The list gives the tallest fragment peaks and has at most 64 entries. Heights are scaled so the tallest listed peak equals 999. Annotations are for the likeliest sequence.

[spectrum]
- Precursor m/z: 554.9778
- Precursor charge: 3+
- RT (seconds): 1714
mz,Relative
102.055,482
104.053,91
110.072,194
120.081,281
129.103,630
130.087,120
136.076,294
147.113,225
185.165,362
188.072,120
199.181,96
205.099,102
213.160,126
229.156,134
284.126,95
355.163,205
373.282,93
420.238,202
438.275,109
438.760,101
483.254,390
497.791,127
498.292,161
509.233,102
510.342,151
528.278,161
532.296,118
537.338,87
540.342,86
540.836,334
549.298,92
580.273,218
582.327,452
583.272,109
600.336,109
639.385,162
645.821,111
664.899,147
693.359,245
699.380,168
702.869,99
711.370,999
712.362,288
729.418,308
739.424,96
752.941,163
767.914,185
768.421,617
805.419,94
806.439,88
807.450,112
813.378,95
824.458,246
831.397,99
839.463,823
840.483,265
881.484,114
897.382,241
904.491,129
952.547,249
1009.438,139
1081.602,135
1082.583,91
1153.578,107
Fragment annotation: 102.06 -> immonium E | 110.07 -> immonium H | 129.10 -> y1-18 | 130.09 -> y1-17 | 147.11 -> y1 | 284.13 -> int PAD | 355.16 -> int PADA | 373.28 -> y3 | 420.24 -> y7^2+ | 483.25 -> b5 | 510.34 -> y4 | 532.30 -> y9-18^2+ | 549.30 -> p-17^3+ | 582.33 -> b6 | 583.27 -> int PADAVE | 639.39 -> y5 | 645.82 -> b12^2+ | 693.36 -> b7-18 | 711.37 -> b7 | 767.91 -> y14^2+ | 768.42 -> y6 | 806.44 -> b8-18 | 824.46 -> b8 | 839.46 -> y7 | 952.55 -> y8 | 1081.60 -> y9 | 1153.58 -> b11
Matches:
#1 KPADAVEIAEEHLLK | confident
Elemental formula: C74H123N19O24
Monoisotopic mass: 1661.8988 Da
Intensity explained: 56%
Neutral mass: 1661.912 Da

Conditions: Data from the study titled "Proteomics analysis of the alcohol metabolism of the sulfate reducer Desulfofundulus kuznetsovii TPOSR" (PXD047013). Species of origin: Desulfofundulus sp. TPOSR. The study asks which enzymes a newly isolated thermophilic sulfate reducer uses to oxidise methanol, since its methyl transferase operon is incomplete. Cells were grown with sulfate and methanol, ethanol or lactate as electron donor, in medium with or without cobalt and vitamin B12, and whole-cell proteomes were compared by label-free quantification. Recorded for this sample: strain: TPOSR (DSM 110707); genome: GCF_011393055.1; material: cells; treatment: methanol (20 mM) as electron donor; time: mid-exponential phase. The peptides result from digestion with trypsin. Mass spectrometer: Orbitrap Exploris 480. Fragmentation method: HCD.